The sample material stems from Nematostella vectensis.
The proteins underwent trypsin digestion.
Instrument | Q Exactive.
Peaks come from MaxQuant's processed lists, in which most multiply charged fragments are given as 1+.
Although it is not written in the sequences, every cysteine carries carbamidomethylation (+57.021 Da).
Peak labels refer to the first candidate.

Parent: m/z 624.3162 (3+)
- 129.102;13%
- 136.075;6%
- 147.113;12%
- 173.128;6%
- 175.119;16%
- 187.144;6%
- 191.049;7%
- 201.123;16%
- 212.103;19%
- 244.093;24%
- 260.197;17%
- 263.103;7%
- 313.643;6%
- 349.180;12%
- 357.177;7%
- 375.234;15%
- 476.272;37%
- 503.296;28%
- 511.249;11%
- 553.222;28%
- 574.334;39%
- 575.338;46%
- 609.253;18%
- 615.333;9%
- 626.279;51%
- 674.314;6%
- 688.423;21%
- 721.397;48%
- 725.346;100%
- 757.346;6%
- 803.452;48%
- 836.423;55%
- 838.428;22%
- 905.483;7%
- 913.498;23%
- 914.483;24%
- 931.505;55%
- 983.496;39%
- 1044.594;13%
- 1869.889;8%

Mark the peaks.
{"y7": 836.42, "y6": 721.40, "y5": 574.33, "y8": 983.50, "y4": 503.30, "b2": 201.12, "y1": 175.12, "y3": 375.23, "b6": 674.31, "a2": 173.13, "b7-H2O": 757.35}

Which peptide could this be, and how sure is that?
{"VTDPNFTLFDFAQSLR": "very strong, 99%"}